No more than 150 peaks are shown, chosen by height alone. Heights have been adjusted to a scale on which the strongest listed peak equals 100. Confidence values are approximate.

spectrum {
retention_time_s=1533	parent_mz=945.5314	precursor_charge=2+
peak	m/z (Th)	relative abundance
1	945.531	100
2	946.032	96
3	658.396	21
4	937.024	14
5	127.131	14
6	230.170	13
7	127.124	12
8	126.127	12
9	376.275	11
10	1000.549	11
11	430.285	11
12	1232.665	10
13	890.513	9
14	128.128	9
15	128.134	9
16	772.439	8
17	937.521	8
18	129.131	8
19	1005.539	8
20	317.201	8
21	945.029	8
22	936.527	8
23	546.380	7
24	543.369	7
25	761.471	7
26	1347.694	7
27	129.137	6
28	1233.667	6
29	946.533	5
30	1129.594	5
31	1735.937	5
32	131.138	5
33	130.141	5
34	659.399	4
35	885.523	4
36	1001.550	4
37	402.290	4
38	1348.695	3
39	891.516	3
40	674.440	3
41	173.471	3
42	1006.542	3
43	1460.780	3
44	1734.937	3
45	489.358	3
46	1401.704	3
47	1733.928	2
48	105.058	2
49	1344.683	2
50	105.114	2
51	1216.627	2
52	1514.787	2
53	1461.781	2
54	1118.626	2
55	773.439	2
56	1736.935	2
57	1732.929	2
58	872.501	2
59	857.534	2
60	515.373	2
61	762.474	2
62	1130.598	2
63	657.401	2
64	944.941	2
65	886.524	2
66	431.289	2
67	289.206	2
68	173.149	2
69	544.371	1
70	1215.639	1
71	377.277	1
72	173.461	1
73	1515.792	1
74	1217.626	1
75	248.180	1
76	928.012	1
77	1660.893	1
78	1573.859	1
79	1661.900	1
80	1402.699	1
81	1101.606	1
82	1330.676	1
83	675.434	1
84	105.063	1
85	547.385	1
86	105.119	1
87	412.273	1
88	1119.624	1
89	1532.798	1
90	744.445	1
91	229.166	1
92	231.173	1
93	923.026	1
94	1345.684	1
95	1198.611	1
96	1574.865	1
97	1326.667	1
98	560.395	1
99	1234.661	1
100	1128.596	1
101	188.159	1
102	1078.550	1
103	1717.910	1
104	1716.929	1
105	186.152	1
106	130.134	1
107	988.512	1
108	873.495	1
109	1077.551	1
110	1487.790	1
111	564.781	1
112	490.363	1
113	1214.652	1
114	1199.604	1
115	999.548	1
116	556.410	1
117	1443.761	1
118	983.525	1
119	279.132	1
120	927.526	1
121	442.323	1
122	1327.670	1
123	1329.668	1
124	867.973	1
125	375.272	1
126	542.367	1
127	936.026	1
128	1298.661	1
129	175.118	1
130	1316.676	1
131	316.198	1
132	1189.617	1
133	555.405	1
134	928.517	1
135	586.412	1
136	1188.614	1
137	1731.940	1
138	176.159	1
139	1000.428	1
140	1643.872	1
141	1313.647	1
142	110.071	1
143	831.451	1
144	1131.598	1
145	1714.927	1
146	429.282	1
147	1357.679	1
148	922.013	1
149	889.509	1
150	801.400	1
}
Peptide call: [TMT6plex]-SLIDNIDESQGLK[TMT6plex] (99%)
Modified residues: a TMT 6/10/11-plex tag on the N-terminus and a TMT 6/10/11-plex tag on K13 | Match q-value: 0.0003 | From protein: Putative farnesyl pyrophosphate protein (CTHT_0028580, G0S7R8) | Protein's organism: Chaetomium thermophilum | Neutral mass: 1889.048 Da
Ions assigned: 945.53 parent^2, 946.03 parent^2 isotope, 658.40 b4, 937.02 parent-NH3^2, 127.13 reporter ion, 230.17 intact tag, 127.12 reporter ion, 126.13 reporter ion, 376.28 y1, 1000.55 b7, 430.29 b2, 1232.67 y9, 890.51 y6, 128.13 reporter ion, 128.13 reporter ion, 772.44 b5, 937.52 parent-NH3^2 isotope, 129.13 reporter ion, 1005.54 y7, 317.20 b1, 936.53 parent-H2O^2, 546.38 y3, 543.37 b3, 761.47 y5, 1347.69 y10, 129.14 reporter ion, 1233.67 y9 isotope, 946.53 parent^2 2nd isotope, 1129.59 b8, 131.14 reporter ion, 130.14 reporter ion, 659.40 b4 isotope, 885.52 b6, 1001.55 b7 isotope, 402.29 a2, 1348.70 y10 isotope, 891.52 y6 isotope, 674.44 y4, 1006.54 y7 isotope, 1460.78 y11, 489.36 y2, 1401.70 b11, 1344.68 b10, 1216.63 b9, 1514.79 b12, 1461.78 y11 isotope, 1118.63 y8, 773.44 b5 isotope, 872.50 y6-H2O, 515.37 a3, 762.47 y5 isotope, 1130.60 b8 isotope, 886.52 b6 isotope, 431.29 b2 isotope, 289.21 a1, 544.37 b3 isotope, 1215.64 y9-NH3, 377.28 y1 isotope, 1515.79 b12 isotope, 1217.63 b9 isotope, 1573.86 y12, 1402.70 b11 isotope, 1101.61 y8-NH3, 1330.68 y10-NH3, 547.39 y3 isotope, 412.27 b2-H2O, 1119.62 y8 isotope, 744.45 y5-NH3, 231.17 intact tag isotope, 1345.68 b10 isotope, 1198.61 b9-H2O, 1574.87 y12 isotope, 1326.67 b10-H2O, 1234.66 y9 2nd isotope, 130.13 reporter ion, 988.51 y7-NH3, 490.36 y2 isotope, 1214.65 y9-H2O, 1199.60 b9-H2O isotope, 1443.76 y11-NH3, 983.53 b7-NH3, 1327.67 b10-H2O isotope, 1131.60 b8 2nd isotope

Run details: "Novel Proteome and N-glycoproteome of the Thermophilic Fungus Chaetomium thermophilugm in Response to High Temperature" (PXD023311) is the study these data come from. Sampled organism(s): Thermochaetoides thermophila. Recorded for this sample: strain: CGMCC 3.17990; material: mycelium; medium: CCM medium; time: 3 days growth; temperature: 30, 50 and 55 °C mixed in one TMT set; fraction: 12. The enzyme used for digestion was trypsin. Instrument = Q Exactive Plus; fragmentation = HCD.